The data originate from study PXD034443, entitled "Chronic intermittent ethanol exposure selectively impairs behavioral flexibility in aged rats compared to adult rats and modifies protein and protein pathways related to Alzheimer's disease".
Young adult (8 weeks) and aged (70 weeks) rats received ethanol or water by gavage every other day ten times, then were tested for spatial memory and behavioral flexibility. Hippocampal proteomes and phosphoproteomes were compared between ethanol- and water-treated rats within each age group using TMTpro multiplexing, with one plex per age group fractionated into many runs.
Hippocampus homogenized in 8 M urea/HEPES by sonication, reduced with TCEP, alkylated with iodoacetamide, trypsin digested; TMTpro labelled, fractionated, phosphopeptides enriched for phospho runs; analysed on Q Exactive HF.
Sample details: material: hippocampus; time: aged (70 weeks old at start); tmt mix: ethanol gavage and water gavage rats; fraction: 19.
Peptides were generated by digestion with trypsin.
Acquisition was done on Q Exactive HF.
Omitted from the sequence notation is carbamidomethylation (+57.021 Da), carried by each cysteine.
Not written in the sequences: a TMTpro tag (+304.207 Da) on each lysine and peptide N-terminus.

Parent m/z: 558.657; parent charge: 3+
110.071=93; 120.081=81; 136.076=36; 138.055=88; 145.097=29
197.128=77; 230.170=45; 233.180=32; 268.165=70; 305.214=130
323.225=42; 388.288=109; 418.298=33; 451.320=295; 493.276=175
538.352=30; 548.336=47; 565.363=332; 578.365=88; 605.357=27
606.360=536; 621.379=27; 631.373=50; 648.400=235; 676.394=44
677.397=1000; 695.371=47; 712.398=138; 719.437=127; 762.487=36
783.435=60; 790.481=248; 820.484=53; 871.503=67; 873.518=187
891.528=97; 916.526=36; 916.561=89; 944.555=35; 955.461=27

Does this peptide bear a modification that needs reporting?
Yes. Modification list: oxidation on M8.

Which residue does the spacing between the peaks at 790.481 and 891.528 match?
Delta = 101.047; match: threonine (T) (residue mass 101.048).

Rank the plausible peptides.
MGLALTAM(ox)NK (prob. 99%)

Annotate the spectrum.
305.214 whole tag, 451.320 y1, 493.276 b2, 548.336 y2-NH3, 565.363 y2, 578.365 a3, 606.360 b3, 648.400 y3-CH4SO, 677.397 b4, 695.371 y3-NH3, 712.398 y3, 719.437 y4-CH4SO, 762.487 a5, 783.435 y4, 790.481 b5, 820.484 y5-CH4SO, 873.518 b6-H2O, 891.528 b6, 944.555 b7-H2O

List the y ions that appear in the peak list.
y1, y2, y3 and y4.